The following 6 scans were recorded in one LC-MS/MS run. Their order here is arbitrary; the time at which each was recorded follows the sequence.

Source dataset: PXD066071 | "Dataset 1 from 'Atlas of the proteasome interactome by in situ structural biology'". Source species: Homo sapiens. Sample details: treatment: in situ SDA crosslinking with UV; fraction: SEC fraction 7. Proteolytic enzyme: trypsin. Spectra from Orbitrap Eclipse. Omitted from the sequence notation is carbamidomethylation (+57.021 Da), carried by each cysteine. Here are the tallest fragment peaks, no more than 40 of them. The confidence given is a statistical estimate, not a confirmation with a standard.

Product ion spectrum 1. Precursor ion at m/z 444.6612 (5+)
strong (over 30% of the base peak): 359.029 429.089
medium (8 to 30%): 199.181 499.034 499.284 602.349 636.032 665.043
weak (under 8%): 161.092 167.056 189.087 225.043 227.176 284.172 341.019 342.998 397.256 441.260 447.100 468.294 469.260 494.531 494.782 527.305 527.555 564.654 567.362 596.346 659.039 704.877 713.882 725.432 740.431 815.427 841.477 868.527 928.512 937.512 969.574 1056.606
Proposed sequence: ILSTIDRELLKPN[+0.9840]ASVALHK (confidence 0.95)
Peak identities: 284.172 (y2); 397.256 (y3); 468.294 (y4); 567.362 (y5); 725.432 (y7); 937.512 (y9); 469.260 (y9^2); 564.654 (y15^3); 602.349 (y16^3); 636.032 (y17^3); 665.043 (y18^3); 227.176 (b2); 928.512 (b8); 199.181 (a2); 441.260 (p-17^5); 740.431 (p^3)
Eluted at 28.2 min

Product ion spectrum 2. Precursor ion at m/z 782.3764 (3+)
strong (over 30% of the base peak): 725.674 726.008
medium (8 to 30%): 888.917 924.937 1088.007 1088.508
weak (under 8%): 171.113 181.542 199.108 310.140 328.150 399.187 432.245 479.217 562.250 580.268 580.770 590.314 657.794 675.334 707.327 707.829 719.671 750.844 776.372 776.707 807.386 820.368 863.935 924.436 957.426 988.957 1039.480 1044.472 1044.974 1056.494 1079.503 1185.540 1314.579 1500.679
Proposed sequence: GLPTEAYISVEEVHDDGTPTSK (confidence 0.99)
Peak identities: 432.245 (y4); 590.314 (y6); 820.368 (y8); 957.426 (y9); 479.217 (y9^2); 1056.494 (y10); 1185.540 (y11); 1314.579 (y12); 657.794 (y12^2); 707.327 (y13^2); 1500.679 (y14); 750.844 (y14^2); 807.386 (y15^2); 888.917 (y16^2); 924.436 (y17^2); 988.957 (y18^2); 1039.480 (y19^2); 1088.007 (y20^2); 725.674 (y20^3); 171.113 (b2); 1079.503 (y20-17^2); 776.372 (p-18^3); 776.707 (p-17^3); 310.140 (PTE-18 internal); 328.150 (PTE internal); 399.187 (PTEA internal); 562.250 (PTEAY internal); 675.334 (PTEAYI internal); 707.829 (y13^2 iso1); 726.008 (y20^3 iso1); 924.937 (y17^2 iso1); 1088.508 (y20^2 iso1)
Eluted at 34.2 min

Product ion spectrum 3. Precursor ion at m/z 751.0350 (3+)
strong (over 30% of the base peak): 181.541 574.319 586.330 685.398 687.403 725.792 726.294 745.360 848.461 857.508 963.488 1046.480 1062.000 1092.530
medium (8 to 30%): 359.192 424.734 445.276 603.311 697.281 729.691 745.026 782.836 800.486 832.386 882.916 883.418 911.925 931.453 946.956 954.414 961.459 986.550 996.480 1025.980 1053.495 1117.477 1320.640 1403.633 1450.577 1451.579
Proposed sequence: KMNLSEEVDLEDYVARPDK (confidence 0.99)
Peak identities: 359.192 (y3); 586.330 (y5); 685.398 (y6); 848.461 (y7); 424.734 (y7^2); 963.488 (y8); 1092.530 (y9); 603.311 (y10^2); 1320.640 (y11); 882.916 (y15^2); 996.480 (y17^2); 1062.000 (y18^2); 832.386 (b7); 931.453 (b8); 1046.480 (b9); 1403.633 (b12); 946.956 (b16^2); 1053.495 (y18-17^2); 745.026 (p-18^3); 745.360 (p-17^3); 883.418 (y15^2 iso1)
Eluted at 33.9 min

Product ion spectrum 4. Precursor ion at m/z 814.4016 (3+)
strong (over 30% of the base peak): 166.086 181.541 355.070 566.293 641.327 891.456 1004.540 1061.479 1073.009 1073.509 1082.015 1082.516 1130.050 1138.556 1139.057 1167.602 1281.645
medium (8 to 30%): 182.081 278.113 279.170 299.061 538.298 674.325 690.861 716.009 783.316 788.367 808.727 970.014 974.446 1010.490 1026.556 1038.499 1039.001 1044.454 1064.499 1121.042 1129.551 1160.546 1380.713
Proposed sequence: LDSLHPDLIYNVSWNHNGSLF (confidence 0.99)
Peak identities: 166.086 (y1); 279.170 (y2); 674.325 (y6); 788.367 (y7); 974.446 (y8); 1061.479 (y9); 1160.546 (y10); 566.293 (b5); 891.456 (b8); 1004.540 (b9); 1167.602 (b10); 1281.645 (b11); 641.327 (b11^2); 1380.713 (b12); 690.861 (b12^2); 1038.499 (b18^2); 1082.015 (b19^2); 1138.556 (b20^2); 1044.454 (y9-17); 1073.009 (b19-18^2); 1073.509 (b19-17^2); 1129.551 (b20-18^2); 1130.050 (b20-17^2); 538.298 (a5); 808.727 (p-17^3); 278.113 (YN internal); 1039.001 (b18^2 iso1); 1082.516 (b19^2 iso1); 1139.057 (b20^2 iso1)
Eluted at 62.1 min

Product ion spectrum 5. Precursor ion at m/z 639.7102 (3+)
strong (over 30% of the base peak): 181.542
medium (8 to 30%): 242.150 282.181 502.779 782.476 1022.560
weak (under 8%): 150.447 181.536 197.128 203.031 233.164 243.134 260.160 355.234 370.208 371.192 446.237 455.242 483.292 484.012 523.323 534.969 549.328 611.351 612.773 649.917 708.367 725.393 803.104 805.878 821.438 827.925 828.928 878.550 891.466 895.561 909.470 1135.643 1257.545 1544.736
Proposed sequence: QIIQQNPSLLPALLQQI (confidence 0.98)
Peak identities: 260.160 (y2); 782.476 (y7); 895.561 (y8); 242.150 (b2); 355.234 (b3); 483.292 (b4); 611.351 (b5); 725.393 (b6); 909.470 (b8); 1022.560 (b9); 1135.643 (b10); 243.134 (y2-17); 370.208 (y3-18); 371.192 (y3-17); 708.367 (b6-17); 891.466 (b8-18); 282.181 (LPA internal); 523.323 (PALLQ internal)
Eluted at 85.0 min

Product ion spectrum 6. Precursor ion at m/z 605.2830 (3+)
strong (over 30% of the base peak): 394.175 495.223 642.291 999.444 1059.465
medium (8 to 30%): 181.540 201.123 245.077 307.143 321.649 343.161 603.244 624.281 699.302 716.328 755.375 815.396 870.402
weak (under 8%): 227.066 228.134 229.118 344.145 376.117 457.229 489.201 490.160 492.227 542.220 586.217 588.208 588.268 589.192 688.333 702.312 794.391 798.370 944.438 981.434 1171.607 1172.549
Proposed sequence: LNDMELVEDIFTSCK (confidence 0.99)
Peak identities: 307.143 (y2); 394.175 (y3); 495.223 (y4); 642.291 (y5); 321.649 (y5^2); 755.375 (y6); 870.402 (y7); 999.444 (y8); 228.134 (b2); 343.161 (b3); 603.244 (b5); 716.328 (b6); 815.396 (b7); 944.438 (b8); 1059.465 (b9); 1172.549 (b10); 624.281 (y5-18); 981.434 (y8-18); 586.217 (b5-17); 699.302 (b6-17); 798.370 (b7-17); 688.333 (a6); 201.123 (VE-28 internal); 227.066 (ED-18 internal); 229.118 (VE internal); 245.077 (ED internal); 344.145 (VED internal); 376.117 (DME internal); 457.229 (LVED internal); 489.201 (DMEL internal); 490.160 (NDME internal)
Eluted at 70.9 min